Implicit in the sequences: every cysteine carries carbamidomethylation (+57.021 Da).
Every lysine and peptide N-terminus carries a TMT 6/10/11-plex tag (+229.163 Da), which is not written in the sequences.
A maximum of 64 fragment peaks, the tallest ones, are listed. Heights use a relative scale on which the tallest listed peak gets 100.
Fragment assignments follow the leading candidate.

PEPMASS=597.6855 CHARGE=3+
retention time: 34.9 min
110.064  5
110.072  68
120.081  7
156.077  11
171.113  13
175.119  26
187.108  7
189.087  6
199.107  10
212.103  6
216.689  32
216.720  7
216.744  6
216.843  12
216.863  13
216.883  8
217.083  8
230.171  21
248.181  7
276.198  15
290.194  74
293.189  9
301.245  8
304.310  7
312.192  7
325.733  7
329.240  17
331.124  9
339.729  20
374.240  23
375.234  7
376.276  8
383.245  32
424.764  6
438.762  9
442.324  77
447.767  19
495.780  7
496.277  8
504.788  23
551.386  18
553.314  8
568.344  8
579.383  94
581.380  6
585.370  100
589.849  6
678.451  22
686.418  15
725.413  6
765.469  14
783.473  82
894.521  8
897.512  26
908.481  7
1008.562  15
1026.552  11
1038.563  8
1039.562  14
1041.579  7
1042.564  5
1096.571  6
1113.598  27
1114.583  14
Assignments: 175.12 (y1), 375.23 (y3), 585.37 (y5), 293.19 (y5++), 686.42 (y6), 783.47 (y7), 897.51 (y8), 1026.55 (y9), 1113.60 (y10), 329.24 (b1), 442.32 (b2), 579.38 (b3), 290.19 (b3++), 678.45 (b4), 339.73 (b4++), 383.25 (b5++), 894.52 (b6), 447.77 (b6++), 1008.56 (b7), 504.79 (b7++), 553.31 (b8++), 568.34 (y5-NH3), 1096.57 (y10-NH3), 374.24 (b5-H2O++), 438.76 (b6-H2O++), 495.78 (b7-H2O++), 496.28 (b7-NH3++), 301.25 (a1), 551.39 (a3), 171.11 (int(PT-CO)), 187.11 (int(VS)), 189.09 (int(SE-CO)), 199.11 (int(PT)), 212.10 (int(NP)), 217.08 (int(SE)), 312.19 (int(TPL)), 331.12 (int(SEN)), 110.07 (imm H), 230.17 (tag ion)
Peptide matches: {"VLHVSENPTPLTVR": "near certain"}
Molecular formula: C77[13C]4H136N21[15N]O23 | Calculated mass: 1790.0253 Da | Precursor mass error: +5.2 ppm | Matched intensity: 80% | Bonds covered: 11 of 13 | Source protein: Leucine rich repeat containing 47 (Lrrc47, F1LT49) | Position in protein: 330-343 | Taxon: Rattus norvegicus | Order not fixed by the main ion series: P10-L11, T12-V13

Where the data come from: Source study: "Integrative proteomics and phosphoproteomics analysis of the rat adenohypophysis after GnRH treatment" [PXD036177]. Sample organism: Rattus norvegicus. Sample conditions: material: adenohypophysis; multiplexed conditions: negative control and GnRH (gonadorelin) treated. Proteolytic enzyme: trypsin. How were the spectra acquired? On Q Exactive HF, using HCD.